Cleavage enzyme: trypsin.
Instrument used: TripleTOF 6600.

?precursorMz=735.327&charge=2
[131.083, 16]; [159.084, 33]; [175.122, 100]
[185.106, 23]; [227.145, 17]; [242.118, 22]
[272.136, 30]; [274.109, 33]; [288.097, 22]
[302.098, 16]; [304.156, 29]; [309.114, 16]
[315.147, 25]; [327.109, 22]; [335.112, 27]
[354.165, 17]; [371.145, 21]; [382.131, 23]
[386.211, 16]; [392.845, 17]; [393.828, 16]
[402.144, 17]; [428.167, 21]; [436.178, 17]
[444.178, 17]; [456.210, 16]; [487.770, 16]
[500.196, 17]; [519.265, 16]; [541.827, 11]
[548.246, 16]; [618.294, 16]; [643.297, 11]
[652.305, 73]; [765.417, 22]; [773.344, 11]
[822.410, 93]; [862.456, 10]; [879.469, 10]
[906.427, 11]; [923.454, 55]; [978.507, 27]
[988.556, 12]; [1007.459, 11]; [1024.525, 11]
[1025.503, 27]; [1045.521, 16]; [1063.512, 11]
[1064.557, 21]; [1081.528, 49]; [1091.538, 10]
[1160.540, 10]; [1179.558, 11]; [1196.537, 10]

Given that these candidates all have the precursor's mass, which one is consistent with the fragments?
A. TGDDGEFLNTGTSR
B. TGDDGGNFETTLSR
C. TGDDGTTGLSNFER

C
Looking at matched b and y ions, we get 4 for A, 4 for B and 8 for C.

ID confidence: high
Assignments: 175.122: y1, 822.410: y7, 652.305: y5, 923.454: y8, 1081.528: y10, 304.156: y2, 131.083: a2, 548.246: y4-NH3, 906.427: y8-NH3, 1007.459: y9-NH3, 1024.525: y9, 1063.512: y10-H2O, 1196.537: y11